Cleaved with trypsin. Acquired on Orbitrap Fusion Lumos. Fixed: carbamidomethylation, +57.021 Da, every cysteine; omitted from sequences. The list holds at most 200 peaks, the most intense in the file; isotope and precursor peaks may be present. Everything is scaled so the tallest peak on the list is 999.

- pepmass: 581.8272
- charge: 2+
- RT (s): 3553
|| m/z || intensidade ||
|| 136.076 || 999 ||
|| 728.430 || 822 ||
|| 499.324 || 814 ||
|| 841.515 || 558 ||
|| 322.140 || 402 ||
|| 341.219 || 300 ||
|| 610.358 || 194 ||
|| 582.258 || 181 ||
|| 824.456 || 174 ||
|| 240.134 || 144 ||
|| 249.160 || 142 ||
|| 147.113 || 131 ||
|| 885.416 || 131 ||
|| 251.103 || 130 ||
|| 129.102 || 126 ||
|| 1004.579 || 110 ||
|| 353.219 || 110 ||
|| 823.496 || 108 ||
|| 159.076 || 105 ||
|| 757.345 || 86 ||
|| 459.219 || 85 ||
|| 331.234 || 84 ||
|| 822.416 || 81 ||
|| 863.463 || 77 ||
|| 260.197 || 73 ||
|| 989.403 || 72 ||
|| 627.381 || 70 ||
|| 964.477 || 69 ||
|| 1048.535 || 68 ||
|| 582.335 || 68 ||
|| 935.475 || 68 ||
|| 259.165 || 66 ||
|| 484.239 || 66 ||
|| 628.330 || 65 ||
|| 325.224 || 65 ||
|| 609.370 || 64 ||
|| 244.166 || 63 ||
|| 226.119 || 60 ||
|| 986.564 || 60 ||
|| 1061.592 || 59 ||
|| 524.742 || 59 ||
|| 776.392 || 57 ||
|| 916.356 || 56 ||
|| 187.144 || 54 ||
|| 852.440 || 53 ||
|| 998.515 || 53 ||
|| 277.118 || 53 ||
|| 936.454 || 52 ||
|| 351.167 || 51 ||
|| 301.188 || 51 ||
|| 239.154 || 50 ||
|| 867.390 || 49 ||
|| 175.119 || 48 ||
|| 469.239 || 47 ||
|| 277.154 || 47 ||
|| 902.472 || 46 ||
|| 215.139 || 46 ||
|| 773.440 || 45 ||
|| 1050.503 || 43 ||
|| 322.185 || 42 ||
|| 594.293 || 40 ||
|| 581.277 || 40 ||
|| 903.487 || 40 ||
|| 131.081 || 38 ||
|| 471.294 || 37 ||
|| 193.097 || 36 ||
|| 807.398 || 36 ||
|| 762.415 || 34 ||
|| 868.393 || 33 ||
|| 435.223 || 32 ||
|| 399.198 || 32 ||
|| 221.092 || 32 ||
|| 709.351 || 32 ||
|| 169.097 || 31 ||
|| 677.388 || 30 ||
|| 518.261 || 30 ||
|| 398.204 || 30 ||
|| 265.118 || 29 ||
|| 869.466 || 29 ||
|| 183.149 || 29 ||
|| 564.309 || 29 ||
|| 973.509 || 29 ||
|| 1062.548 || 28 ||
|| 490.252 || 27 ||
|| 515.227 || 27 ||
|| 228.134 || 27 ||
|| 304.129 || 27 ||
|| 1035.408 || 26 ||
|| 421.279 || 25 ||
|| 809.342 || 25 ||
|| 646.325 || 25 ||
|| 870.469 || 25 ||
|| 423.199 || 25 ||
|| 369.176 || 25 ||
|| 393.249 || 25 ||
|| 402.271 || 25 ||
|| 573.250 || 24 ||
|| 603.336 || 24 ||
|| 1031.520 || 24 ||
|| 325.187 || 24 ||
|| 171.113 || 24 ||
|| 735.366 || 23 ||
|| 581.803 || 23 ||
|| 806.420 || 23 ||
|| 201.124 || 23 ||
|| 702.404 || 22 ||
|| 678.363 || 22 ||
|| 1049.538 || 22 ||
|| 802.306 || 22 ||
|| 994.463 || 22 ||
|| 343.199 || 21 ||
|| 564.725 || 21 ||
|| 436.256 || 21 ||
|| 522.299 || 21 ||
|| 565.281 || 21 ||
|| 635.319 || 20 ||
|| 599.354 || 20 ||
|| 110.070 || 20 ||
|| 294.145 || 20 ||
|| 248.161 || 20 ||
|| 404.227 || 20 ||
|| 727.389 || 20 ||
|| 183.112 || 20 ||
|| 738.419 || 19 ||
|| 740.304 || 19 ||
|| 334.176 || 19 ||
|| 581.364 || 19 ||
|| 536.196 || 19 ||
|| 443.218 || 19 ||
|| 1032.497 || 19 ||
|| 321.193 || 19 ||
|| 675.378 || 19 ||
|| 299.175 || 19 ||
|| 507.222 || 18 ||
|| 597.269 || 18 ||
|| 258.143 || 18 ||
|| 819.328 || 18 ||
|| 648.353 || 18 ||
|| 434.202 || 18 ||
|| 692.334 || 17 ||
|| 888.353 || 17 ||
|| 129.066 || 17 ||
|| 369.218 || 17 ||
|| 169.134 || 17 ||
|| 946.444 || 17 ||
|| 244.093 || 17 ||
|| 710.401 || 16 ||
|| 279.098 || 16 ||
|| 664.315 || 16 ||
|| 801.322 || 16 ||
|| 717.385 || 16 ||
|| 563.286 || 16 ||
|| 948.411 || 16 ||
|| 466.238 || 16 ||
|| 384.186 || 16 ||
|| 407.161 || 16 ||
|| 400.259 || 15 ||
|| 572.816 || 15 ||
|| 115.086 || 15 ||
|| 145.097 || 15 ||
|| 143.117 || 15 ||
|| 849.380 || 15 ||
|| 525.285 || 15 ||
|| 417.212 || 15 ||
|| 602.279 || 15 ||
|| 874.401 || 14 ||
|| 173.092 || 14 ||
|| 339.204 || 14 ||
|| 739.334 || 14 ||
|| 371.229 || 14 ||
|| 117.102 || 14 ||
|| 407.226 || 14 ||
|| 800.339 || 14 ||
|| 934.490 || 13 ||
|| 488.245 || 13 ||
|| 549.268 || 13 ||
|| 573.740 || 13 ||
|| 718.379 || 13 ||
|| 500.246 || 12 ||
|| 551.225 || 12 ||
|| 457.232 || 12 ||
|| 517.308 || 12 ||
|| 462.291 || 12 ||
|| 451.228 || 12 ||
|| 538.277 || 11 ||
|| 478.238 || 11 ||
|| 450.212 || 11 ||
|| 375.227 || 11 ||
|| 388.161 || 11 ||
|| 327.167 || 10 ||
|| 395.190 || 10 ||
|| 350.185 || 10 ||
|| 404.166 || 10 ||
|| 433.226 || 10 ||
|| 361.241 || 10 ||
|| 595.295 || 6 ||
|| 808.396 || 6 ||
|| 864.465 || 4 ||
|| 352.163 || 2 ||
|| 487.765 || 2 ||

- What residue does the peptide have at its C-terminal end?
  K, lysine.

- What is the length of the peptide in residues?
  11 residues long.

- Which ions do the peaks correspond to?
    147.113 y1
  260.197 y2
  331.234 y3
  402.271 y4
  499.324 y5
  627.381 y6
  728.430 y7
  841.515 y8
  1004.579 y9
  1061.592 y10
  159.076 b2
  322.140 b3
  435.223 b4
  129.102 y1-H2O
  610.358 y6-NH3
  823.496 y8-H2O
  986.564 y9-H2O
  522.299 y10-H2O++
  304.129 b3-H2O
  417.212 b4-H2O
  518.261 b5-H2O
  646.325 b6-H2O
  131.081 a2
  294.145 a3
  407.226 a4
  572.816 prec-H2O++
  169.097 int. PA
  187.144 int. LT-CO
  193.097 int. GY-CO
  215.139 int. LT
  221.092 int. GY
  226.119 int. QP
  240.134 int. PAA
  249.160 int. YL-CO
  277.154 int. YL
  325.187 int. LTQ-H2O
  327.167 int. TQP
  334.176 int. GYL
  343.199 int. LTQ
  353.219 int. PAAL
  398.204 int. TQPA
  136.076 imm(Y)

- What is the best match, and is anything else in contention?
  TGYLTQPAALK
P(correct): 99%
Lower-ranked matches: none

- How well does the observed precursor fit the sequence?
  The expected m/z is 581.8270, making the error +0.4 ppm.

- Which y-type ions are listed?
  y1, y2, y3, y4, y5, y6, y7, y8, y9 and y10.

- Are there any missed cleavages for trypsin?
  No missed cleavages.